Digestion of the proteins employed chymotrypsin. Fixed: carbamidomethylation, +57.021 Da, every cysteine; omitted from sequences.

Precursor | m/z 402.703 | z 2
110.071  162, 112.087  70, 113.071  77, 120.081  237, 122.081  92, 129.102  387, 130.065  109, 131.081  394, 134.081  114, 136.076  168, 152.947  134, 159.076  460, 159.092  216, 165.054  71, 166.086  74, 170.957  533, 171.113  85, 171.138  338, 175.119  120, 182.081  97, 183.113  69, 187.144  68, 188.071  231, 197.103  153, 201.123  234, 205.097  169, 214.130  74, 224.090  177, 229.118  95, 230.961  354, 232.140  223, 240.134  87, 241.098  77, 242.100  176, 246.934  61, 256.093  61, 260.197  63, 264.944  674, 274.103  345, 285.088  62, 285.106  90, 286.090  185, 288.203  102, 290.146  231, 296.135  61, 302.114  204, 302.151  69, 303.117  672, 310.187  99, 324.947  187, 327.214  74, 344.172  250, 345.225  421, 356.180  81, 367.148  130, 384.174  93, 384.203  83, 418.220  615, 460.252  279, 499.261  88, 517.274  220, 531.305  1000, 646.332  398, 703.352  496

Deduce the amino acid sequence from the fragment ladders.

Neutral precursor mass: 803.391 Da, from m/z 402.703 at charge 2+.

y ladder, starting at 19.018 for water plus a proton, read from the C-terminus:
y1 205.097: +186.079 = W
y3 418.220: +213.123 = possibly G + R, or N + V (order not shown)
y4 531.305: +113.085 = L/I
y5 646.332: +115.027 = D
y6 703.352: +57.020 = G
Gap between the last y ion and the whole peptide (MH+): 101.05 = T

Reading the b ions from the N-terminus, with a proton (1.007) as the start:
b2 159.076: +158.069 = possibly A + S, or G + T (order not shown)
b3 274.103: +115.027 = D

What the steps support is TGDL<gap 213.123>W; they leave the rest open. Read L as L or I.

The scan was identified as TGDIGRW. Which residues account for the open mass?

GR accounts for the 213.123 gap (calc. 213.123).
Its calculated mass is 803.393 Da, and the precursor gives 803.391.

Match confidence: high, 99%
Assigned peaks: 112.087: imm. R-NH3 | 131.081: a2 | 159.076: b2 | 159.092: imm. W | 205.097: y1 | 256.093: b3-H2O | 274.103: b3 | 327.214: int IGR | 344.172: y2-NH3 | 418.220: y3 | 531.305: y4 | 646.332: y5 | 703.352: y6